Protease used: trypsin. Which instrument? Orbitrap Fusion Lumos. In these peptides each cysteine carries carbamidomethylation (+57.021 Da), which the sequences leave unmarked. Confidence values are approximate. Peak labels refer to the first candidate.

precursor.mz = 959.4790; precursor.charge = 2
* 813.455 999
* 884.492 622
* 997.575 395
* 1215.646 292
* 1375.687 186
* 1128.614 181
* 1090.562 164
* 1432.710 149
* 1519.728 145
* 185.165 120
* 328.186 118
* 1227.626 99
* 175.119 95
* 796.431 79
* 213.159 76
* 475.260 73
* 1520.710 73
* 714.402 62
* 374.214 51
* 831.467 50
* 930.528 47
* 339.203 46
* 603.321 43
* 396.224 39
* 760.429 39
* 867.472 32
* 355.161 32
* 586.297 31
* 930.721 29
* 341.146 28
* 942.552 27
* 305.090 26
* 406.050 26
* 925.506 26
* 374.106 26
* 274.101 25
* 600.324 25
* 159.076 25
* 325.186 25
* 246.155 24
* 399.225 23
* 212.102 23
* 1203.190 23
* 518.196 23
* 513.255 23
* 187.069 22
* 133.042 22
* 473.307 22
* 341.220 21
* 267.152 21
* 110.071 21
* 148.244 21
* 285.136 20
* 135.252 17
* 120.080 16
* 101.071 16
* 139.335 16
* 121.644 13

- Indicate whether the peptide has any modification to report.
  Nope.

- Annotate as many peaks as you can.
  175.119 is y1 +R | 246.155 is y2 +A | 374.214 is y4 +GA | 475.260 is y5 +T | 603.321 is y6 +Q | 813.455 is y8 +PL | 884.492 is y9 +A | 997.575 is y10 +L | 1128.614 is y11 +M | 1215.646 is y12 +S | 1375.687 is y13 +C | 1432.710 is y14 +G | 1519.728 is y15 +S | 213.159 is b2 +VL | 328.186 is b3 +D | 399.225 is b4 +A | 586.297 is y6-NH3 | 796.431 is y8-NH3 | 867.472 is y9-NH3 | 185.165 is a2 | 159.076 is internal-AS | 187.069 is internal-DA | 274.101 is internal-DAS | 305.090 is internal-SGC | 339.203 is internal-PLQ | 101.071 is immonium Q | 133.042 is immonium C(cam)

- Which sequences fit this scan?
  VLDASGCSMLAPLQTGAAR - very strong, 99%

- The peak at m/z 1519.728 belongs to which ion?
  What appears at m/z 1519.728 is y15, namely the last 15 residues (SGCSMLAPLQTGAAR), charge 1+.

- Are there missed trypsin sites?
  There are none.